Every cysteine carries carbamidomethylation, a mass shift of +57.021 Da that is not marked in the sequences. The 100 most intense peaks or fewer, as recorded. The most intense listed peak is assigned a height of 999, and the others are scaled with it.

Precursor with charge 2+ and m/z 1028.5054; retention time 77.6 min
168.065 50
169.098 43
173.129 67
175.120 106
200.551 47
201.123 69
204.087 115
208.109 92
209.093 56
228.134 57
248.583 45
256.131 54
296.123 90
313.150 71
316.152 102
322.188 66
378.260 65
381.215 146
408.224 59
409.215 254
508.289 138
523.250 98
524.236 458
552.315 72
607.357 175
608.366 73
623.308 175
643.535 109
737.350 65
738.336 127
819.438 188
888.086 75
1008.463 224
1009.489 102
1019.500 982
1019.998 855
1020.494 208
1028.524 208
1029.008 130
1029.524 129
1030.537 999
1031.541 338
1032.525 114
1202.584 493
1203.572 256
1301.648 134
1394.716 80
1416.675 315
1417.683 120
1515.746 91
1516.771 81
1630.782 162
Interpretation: QPSLDVDVGDPNPDVVSFR 99%
Modified residues: none
Share of listed intensity explained: 76%
Bond coverage: 12 of 18
Source protein: Dual specificity calcium/calmodulin-dependent 3',5'-cyclic nucleotide phosphodiesterase 1B (Pde1b, Q01065)
Location: 463-481
Taxon: Mus musculus
Observed mass: 2054.996 Da
Stretches of unproven order: Q1-S3, G9-D10, P11-N12, P13-D14, V16-S17
Labelled peaks:
1030.537  y9
1019.500  precursor-18^2
1019.998  precursor-18^2 13C
1202.584  y11
524.236  b5-17
1031.541  y9 13C
1416.675  y13
1008.463  b10-18
1020.494  precursor-18^2 13C2
819.438  y7
623.308  b6-17
607.357  y5
1630.782  y15
508.289  y4
1301.648  y12
738.336  b7-17
1417.683  y13 13C
175.120  y1
316.152  internal SLD
523.250  b5-18
208.109  b2-18
1515.746  y14
296.123  b3-17
313.150  b3
201.123  internal SL
173.129  internal SL-28
322.188  y2
737.350  b7-18
408.224  b4-18
209.093  b2-17

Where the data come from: The specimen is from Mus musculus. Sample conditions: material: brain tryptic digest; dose: 100 ng peptide injected. Peptides were generated by digestion with trypsin. Precursors were fragmented using HCD; instrument: Q Exactive.